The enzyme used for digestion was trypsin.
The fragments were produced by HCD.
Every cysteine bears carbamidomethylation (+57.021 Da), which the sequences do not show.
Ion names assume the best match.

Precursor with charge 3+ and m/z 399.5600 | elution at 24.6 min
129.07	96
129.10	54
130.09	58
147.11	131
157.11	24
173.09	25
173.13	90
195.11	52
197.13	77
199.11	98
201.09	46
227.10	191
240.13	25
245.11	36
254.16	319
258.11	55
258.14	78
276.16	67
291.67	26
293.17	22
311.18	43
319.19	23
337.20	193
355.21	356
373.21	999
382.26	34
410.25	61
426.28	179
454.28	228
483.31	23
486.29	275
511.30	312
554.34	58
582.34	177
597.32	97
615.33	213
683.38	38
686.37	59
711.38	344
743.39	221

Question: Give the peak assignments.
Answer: {"373.21": "y3", "355.21": "b3", "711.38": "b7", "254.16": "b2", "511.30": "b5", "486.29": "y4", "454.28": "b4", "743.39": "y7", "615.33": "y5", "337.20": "b3-H2O", "227.10": "internal PE", "426.28": "a4", "582.34": "b6", "147.11": "y1", "199.11": "internal PT", "597.32": "y5-H2O", "129.07": "internal GA", "258.14": "y2-H2O", "276.16": "y2", "686.37": "y6", "554.34": "a6", "130.09": "y1-NH3", "258.11": "internal GAQ(+0.98)", "129.10": "y1-H2O", "201.09": "internal AQ(+0.98)", "683.38": "a7", "291.67": "b6 2+", "173.09": "internal AQ(+0.98)-CO"}

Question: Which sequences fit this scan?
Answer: RPTVGAQ(+0.98)IPEK 99%